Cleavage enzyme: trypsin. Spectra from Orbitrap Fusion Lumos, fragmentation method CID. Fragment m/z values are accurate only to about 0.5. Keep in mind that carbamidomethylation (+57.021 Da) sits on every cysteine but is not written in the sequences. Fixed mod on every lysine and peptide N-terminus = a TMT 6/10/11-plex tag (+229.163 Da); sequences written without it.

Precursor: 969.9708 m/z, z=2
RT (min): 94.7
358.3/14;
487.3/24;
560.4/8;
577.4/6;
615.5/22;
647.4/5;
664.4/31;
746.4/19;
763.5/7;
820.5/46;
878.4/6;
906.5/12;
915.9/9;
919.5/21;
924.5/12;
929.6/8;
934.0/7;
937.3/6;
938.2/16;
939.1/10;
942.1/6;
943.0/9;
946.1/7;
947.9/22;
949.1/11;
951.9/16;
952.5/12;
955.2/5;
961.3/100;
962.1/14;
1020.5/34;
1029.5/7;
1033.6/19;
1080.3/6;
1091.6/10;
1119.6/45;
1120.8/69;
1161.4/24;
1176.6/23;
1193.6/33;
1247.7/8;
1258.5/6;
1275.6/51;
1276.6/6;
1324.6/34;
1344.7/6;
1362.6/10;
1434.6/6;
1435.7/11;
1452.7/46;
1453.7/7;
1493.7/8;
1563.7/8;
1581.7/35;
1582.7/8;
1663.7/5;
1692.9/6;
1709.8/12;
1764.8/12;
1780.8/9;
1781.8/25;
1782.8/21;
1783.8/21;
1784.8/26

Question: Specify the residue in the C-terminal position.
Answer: R = arginine.

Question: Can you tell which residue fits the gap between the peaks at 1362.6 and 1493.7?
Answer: Delta = 131.1; match: methionine (M) (residue mass 131.0).

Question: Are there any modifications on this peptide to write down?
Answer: The answer is no.

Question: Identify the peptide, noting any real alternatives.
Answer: QEQMCNVGVSMGLTR, probability 99%

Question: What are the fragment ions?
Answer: y5 = 577.4; y6 = 664.4; y7 = 763.5; y8 = 820.5; y9 = 919.5; y10 = 1033.6; y11 = 1193.6; y12 = 1324.6; y13 = 1452.7; y14 = 1581.7; b1 = 358.3; b2 = 487.3; b3 = 615.5; b4 = 746.4; b5 = 906.5; b6 = 1020.5; b7 = 1119.6; b8 = 1176.6; b9 = 1275.6; b10 = 1362.6; b11 = 1493.7; b13 = 1663.7; b14 = 1764.8; y6-NH3 = 647.4; y13-H2O = 1434.6; y13-NH3 = 1435.7; y14-H2O = 1563.7; b9-NH3 = 1258.5; b10-H2O = 1344.7; a5 = 878.4; a7 = 1091.6; a9 = 1247.7; prec-H2O²⁺ = 961.3; b9+i = 1276.6; y13+i = 1453.7; y14+i = 1582.7

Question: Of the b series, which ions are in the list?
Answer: b1, b2, b3, b4, b5, b6, b7, b8, b9, b10, b11, b13 and b14.